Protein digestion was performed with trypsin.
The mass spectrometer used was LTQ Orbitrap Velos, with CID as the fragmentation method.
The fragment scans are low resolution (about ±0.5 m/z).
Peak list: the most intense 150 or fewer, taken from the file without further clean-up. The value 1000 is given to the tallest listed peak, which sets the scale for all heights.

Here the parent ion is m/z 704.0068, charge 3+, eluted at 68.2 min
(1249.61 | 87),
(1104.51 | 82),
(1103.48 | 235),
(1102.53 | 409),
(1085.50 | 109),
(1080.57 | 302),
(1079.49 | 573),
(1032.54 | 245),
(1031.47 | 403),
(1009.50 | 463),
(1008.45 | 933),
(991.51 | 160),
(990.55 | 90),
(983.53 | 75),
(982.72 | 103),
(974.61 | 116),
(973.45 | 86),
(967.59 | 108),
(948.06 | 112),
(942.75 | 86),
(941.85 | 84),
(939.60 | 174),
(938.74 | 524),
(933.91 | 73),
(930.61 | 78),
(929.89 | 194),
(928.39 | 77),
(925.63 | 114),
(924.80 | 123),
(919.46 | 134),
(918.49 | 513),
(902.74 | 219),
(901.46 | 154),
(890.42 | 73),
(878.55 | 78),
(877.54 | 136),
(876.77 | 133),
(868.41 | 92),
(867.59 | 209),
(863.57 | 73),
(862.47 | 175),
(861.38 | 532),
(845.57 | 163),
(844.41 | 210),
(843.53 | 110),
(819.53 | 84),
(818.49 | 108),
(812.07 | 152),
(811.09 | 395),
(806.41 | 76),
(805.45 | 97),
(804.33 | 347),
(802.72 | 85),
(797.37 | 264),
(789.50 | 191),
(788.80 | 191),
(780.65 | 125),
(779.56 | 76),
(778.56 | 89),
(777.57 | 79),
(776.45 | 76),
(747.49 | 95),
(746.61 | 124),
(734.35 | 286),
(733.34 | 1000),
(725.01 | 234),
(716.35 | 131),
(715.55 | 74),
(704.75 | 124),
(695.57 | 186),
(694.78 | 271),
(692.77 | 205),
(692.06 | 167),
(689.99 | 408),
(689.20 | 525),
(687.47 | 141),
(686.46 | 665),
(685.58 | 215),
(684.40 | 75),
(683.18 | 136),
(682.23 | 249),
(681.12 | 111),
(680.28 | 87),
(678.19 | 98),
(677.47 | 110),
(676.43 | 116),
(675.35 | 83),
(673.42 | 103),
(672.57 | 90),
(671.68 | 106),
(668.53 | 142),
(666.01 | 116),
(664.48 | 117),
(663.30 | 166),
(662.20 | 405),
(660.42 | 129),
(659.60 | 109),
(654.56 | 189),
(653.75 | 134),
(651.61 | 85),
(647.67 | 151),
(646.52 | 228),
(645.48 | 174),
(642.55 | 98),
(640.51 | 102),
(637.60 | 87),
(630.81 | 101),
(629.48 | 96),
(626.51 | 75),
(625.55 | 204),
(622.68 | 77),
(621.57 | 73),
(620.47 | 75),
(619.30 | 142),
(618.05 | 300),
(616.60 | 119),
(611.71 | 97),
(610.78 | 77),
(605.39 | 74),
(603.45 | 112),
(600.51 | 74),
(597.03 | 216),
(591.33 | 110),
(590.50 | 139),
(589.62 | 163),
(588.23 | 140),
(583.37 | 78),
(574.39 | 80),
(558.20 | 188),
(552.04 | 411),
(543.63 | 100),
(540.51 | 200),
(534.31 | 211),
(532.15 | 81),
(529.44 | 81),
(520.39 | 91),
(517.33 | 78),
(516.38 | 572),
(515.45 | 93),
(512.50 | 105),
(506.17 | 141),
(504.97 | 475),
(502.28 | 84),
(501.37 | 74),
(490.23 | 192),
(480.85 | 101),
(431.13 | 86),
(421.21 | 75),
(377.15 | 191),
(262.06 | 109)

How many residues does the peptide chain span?
The peptide is 19 residues long.

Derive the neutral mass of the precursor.
From (m/z − 1.00728) × 3 we get 2108.999 Da.

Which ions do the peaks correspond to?
- 733.34: y6 or b7
- 1008.45: y8
- 1079.49: y9
- 516.38: b10++
- 861.38: y7
- 689.20: y12++ or b13++
- 938.74: y17++
- 918.49: b9
- 504.97: y8++
- 1009.50: y8 M+1
- 552.04: b11++
- 1102.53: b11
- 662.20: b6
- 1031.47: b10
- 811.09: b15++
- 804.33: b8
- 1080.57: y9 M+1
- 1032.54: b10 M+1
- 1103.48: b11 M+1
- 725.01: y13++
- 597.03: y10++
- 534.31: b5
- 867.59: b16++
- 540.51: y9++
- 490.23: y4
- 377.15: y3
- 862.47: y7 M+1
- 663.30: b6 M+1
- 619.30: y5
- 919.46: b9 M+1
- 262.06: y2
- 805.45: b8 M+1
- 1249.61: b12
- 776.45: a8
- 620.47: y5 M+1
- 421.21: b4

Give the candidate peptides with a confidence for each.
AYADLQAANIAFQNELDDK
Estimated confidence: 99%
Not ruled out: none

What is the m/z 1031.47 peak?
The ion observed at m/z 1031.47 is b10. It represents the first 10 residues (AYADLQAANI), charge 1+.

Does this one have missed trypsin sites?
No missed sites.

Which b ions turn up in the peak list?
b4, b5, b6, b8, b9, b10, b11, b12, b15 and b16.